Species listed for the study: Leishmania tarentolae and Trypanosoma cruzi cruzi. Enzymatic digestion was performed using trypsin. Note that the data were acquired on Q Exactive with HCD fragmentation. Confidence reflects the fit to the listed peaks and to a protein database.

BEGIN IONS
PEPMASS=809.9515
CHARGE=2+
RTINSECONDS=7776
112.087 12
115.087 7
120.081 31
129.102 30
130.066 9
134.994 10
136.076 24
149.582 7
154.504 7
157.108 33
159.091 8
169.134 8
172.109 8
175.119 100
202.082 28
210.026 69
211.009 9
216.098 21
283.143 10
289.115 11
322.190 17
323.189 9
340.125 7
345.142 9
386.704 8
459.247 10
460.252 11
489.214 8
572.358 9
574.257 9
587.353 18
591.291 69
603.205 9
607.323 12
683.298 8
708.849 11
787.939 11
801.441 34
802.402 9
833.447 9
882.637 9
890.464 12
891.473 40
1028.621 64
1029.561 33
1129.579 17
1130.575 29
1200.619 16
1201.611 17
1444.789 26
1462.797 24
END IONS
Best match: RFATDALKELLGER
Certainty: 0.90
Mods: none
Formula: C71H119N21O22
Mass error: +2.8 ppm
Taxon: Leishmania tarentolae
Order not fixed by the main ion series: F2-D5, A6-E9, L10-E13
Fragment matches:
112.09  imm. R-NH3
120.08  imm. F
157.11  y1-H2O
175.12  y1
587.35  y5
591.29  b5
801.44  p-NH3^2
1028.62  y9
1444.79  b13
1462.80  y13